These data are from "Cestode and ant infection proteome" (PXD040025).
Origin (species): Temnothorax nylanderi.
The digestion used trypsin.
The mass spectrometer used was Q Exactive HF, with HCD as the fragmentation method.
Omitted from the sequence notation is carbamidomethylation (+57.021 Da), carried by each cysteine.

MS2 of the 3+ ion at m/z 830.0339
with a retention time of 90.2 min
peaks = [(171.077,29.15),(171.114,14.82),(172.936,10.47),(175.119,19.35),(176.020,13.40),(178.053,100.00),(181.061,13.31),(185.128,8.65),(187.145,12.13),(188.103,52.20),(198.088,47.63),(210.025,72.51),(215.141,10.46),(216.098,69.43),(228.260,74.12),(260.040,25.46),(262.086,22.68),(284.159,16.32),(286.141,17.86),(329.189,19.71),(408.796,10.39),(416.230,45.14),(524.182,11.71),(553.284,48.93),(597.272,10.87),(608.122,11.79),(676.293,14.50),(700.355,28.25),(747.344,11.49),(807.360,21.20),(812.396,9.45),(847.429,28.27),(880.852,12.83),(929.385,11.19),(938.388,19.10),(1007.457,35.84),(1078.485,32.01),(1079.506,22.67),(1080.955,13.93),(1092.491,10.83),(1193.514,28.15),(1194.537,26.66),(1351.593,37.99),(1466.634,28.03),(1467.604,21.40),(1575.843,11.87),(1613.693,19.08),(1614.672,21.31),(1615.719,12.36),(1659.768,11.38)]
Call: NTLDGLNM[Oxidation]FDGTDACFFHSGPR, probable, 90%
Mods: oxidation on M8 | Elemental formula: C106H154N30O36S2 | Calculated monoisotopic mass: 2487.0583 Da | Share of listed intensity explained: 55% | Cleavages seen: 14 of 21 | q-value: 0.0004 | Neutral mass: 2487.080 Da
Assigned peaks: y1 (175.119); y3 (329.189); y4 (416.230); y5 (553.284); y6 (700.355); y7 (847.429); y8 (1007.457); y9 (1078.485); y10 (1193.514); y10^2 (597.272); y12 (1351.593); y12^2 (676.293); y13 (1466.634); y14 (1613.693); y14^2 (807.360); y15^2 (880.852); b2 (216.098); y16-17^2 (929.385); b2-18 (198.088); a2 (188.103); int GL (171.114); int TL-28 (187.145); int TL (215.141); int NM[Oxidation] (262.086); int LDG (286.141); int NM[Oxidation]FD (524.182)